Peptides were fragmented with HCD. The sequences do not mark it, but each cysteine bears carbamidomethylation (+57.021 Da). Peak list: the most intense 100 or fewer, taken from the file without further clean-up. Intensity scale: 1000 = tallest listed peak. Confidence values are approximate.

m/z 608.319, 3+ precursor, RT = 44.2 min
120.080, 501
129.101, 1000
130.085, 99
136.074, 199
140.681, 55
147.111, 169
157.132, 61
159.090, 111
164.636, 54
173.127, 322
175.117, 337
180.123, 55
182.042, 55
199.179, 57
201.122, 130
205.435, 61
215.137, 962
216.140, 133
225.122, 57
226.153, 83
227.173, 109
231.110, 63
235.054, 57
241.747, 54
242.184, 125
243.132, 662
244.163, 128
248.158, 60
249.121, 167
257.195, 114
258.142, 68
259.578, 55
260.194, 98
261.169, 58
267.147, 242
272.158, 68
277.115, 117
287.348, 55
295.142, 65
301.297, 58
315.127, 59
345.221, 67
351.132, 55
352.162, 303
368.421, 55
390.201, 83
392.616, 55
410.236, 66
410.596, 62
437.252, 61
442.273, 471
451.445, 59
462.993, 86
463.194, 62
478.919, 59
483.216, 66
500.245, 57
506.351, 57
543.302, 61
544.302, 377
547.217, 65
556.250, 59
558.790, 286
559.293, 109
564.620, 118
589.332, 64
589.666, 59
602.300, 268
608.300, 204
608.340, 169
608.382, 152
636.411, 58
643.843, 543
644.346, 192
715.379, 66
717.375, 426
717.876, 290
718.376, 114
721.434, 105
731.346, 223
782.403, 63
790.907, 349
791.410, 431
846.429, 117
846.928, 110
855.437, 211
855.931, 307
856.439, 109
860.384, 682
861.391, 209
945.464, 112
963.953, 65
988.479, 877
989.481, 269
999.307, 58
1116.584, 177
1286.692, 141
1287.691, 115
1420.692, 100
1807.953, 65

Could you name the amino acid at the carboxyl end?
Arginine [R].

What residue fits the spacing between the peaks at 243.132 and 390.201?
The interval measures 147.069 and matches phenylalanine (F), residue mass 147.068.

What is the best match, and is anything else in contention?
LEFFGLKKEECPAVR
Confidence: 99%

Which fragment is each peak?
120.080 immonium F
175.117 y1+
215.137 a2+
216.140 a2+ isotope
225.122 b2-H2O+
242.184 int(LK)
243.132 b2+
249.121 int(EF-CO)
257.195 int(KK)
258.142 int(KE)
267.147 int(FF-CO)
277.115 int(EF)
295.142 int(FF)
345.221 y3+
352.162 int(FFG)
390.201 b3+
442.273 y4+
547.217 int(KEEC)
558.790 y9++
559.293 y9++ isotope
602.300 y5+
643.843 y11++
644.346 y11++ isotope
717.375 y12++
717.876 y12++ isotope
718.376 y12++ 2nd isotope
731.346 y6+
782.403 y13-NH3++
790.907 y13++
791.410 y13++ isotope
846.429 y14-H2O++
846.928 y14-H2O++ isotope
855.437 y14++
855.931 y14++ isotope
856.439 y14++ 2nd isotope
860.384 y7+
861.391 y7+ isotope
988.479 y8+
989.481 y8+ isotope

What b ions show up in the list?
b2 and b3.

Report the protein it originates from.
Protein disulfide-isomerase (P4HB, P07237), residues 302 to 316.

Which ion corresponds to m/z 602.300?
m/z 602.300 is identified as y5+, representing the last 5 residues (CPAVR), charge 1+.

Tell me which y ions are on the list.
y1, y3, y4, y5, y6, y7, y8, y9, y11, y12, y13 and y14.